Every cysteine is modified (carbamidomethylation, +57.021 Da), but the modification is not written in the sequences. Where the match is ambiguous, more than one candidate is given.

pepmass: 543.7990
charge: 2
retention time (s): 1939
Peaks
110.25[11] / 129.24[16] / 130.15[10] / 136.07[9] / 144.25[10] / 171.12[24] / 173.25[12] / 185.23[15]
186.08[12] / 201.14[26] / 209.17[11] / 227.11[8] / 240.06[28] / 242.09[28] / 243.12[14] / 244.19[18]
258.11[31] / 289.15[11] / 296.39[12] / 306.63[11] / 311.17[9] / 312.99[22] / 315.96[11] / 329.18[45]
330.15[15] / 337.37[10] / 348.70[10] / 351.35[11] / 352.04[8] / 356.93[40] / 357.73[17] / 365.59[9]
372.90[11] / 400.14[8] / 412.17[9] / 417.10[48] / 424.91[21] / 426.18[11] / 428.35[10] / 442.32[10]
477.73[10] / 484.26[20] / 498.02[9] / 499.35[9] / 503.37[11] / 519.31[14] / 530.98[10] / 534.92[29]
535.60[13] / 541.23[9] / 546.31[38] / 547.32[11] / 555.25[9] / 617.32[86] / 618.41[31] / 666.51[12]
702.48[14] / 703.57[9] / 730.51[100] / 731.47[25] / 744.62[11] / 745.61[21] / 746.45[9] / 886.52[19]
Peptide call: LSGVIAEGAGGR (prob. 0.99)
Mods: none; Theoretical neutral mass: 1085.5829 Da; Precursor mass error: +0.5 ppm; Intensity explained: 46%; Bond coverage: 7 of 11; Stretches of unproven order: L1-S2, G8-A9, G10-R12
Peak annotations: 201.14 -> b2; 240.06 -> b3-H2O; 258.11 -> b3; 289.15 -> y3; 329.18 -> a4; 417.10 -> y5; 442.32 -> a5; 534.92 -> p-H2O++; 546.31 -> y6; 547.32 -> y6 13C; 617.32 -> y7; 618.41 -> y7 13C; 730.51 -> y8; 731.47 -> y8 13C; 886.52 -> y10

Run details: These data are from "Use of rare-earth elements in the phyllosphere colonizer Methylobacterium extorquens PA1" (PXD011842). Species: Methylorubrum extorquens PA1. Sample conditions: strain: PA1; material: bacterial cells; setting: in planta (Arabidopsis thaliana phyllosphere). The proteins had been digested by trypsin. Acquisition details: instrument Orbitrap Fusion, fragmentation HCD. Fragment tolerance: 0.5 m/z.